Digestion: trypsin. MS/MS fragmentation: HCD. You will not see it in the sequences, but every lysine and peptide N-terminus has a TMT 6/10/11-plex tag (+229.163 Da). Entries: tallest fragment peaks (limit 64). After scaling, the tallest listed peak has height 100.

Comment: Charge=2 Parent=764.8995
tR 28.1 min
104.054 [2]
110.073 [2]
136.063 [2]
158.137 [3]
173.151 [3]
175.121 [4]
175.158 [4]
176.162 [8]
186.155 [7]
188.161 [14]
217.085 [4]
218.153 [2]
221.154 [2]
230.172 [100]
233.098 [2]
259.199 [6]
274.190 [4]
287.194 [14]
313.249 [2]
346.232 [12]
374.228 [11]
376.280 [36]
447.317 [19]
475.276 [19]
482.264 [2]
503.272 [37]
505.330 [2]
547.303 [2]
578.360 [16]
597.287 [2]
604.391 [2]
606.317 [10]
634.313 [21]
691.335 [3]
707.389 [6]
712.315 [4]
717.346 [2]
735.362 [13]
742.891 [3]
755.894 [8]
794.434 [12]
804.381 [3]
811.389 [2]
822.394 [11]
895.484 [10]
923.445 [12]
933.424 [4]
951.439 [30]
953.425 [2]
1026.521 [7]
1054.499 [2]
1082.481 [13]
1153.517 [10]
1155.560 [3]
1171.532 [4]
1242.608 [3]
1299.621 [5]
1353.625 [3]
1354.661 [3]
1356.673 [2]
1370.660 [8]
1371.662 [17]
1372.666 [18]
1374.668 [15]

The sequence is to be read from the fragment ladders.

The precursor, m/z 764.8995 with charge state 2+, has neutral mass 1527.784 Da.

y-ion series, C-terminus onward, starting at 19.018 (water plus a proton):
y1 376.280: +357.262 = K(+229.16)
y2 447.317: +71.037 = A
y3 578.360: +131.043 = M
y5 794.434: +216.074 = a mass that would fit C + L/I, or D + T, or E + S
y6 895.484: +101.050 = T
y7 1026.521: +131.037 = M
y8 1155.560: +129.039 = E
y9 1242.608: +87.048 = S
From the end of the y ladder to the whole peptide (MH+): 286.18 = G with the terminal +229.16

Take a proton (1.007) as the start and read the b series from the N-terminus:
b1 287.194: +286.187 = G with the terminal +229.16
b2 374.228: +87.034 = S
b3 503.272: +129.044 = E
b4 634.313: +131.041 = M
b5 735.362: +101.049 = T
b6 822.394: +87.032 = S
b7 951.439: +129.045 = E
b8 1082.481: +131.042 = M
b9 1153.517: +71.036 = A
Taking water and the last b ion from MH+ leaves 357.26 = K(+229.16)

With a calculated mass of 1527.768 Da, GSEMTSEMAK is the matched peptide.

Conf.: firm
Ions assigned:
mz,ion
376.280,y1+
447.317,y2+
578.360,y3+
794.434,y5+
895.484,y6+
1026.521,y7+
1155.560,y8+
1242.608,y9+
287.194,b1+
374.228,b2+
503.272,b3+
634.313,b4+
735.362,b5+
822.394,b6+
951.439,b7+
1082.481,b8+
1153.517,b9+
717.346,b5-H2O+
804.381,b6-H2O+
933.424,b7-H2O+
259.199,a1+
346.232,a2+
475.276,a3+
606.317,a4+
923.445,a7+
755.894,precursor-H2O++
217.085,internal SE
233.098,internal MT
104.054,Imm-M
230.172,tag ion